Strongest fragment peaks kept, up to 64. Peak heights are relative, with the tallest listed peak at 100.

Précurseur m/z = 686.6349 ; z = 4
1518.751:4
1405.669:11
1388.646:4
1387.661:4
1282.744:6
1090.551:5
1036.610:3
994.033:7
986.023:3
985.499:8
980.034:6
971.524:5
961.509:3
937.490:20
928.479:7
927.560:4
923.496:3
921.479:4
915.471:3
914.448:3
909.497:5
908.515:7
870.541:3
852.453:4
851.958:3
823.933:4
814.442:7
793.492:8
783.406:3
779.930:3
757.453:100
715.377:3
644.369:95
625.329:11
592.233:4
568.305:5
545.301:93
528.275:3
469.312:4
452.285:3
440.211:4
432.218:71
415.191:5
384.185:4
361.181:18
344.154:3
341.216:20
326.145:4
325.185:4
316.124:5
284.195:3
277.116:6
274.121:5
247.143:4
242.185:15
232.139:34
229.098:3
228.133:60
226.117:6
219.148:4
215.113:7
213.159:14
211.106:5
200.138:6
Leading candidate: INIKPQVDKFVFESGNGIIVLAEGR
Estimated confidence: confident
Other candidates: nothing close
Chemical formula: C125H203N33O36
Precursor mass error: +1.3 ppm
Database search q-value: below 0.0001
Neutral mass: 2742.510 Da
Ions assigned: y2 232.139, y3 361.181, y4 432.218, y5 545.301, y6 644.369, y7 757.453, y8 870.541, y9 927.560, b2 228.133, b3 341.216, b4 469.312, b7 793.492, b8 908.515, b9 1036.610, b11 1282.744, b13²⁺ 779.930, b15²⁺ 851.958, b15³⁺ 568.305, b17²⁺ 937.490, b17³⁺ 625.329, b18²⁺ 994.033, y2-NH3 215.113, y3-NH3 344.154, y4-NH3 415.191, y5-NH3 528.275, y17-H2O²⁺ 909.497, b2-NH3 211.106, b4-NH3 452.285, b14-H2O²⁺ 814.442, b17-H2O²⁺ 928.479, a2 200.138, IV internal 213.159, FV-CO internal 219.148, PQ internal 226.117, IK internal 242.185, FV internal 247.143, FE internal 277.116, GII internal 284.195, SGNG internal 316.124, PQV internal 325.185, PQVD internal 440.211, PQVDKF internal 715.377, b15²⁺ isotope 852.453

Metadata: Sample organism: Phaeodactylum tricornutum. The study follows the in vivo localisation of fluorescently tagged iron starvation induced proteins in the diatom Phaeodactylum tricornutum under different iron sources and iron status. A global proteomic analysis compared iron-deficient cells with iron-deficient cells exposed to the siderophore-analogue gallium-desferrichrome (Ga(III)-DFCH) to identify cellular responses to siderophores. Sample details: material: cells. The digestion used trypsin. Which instrument? Q Exactive Plus.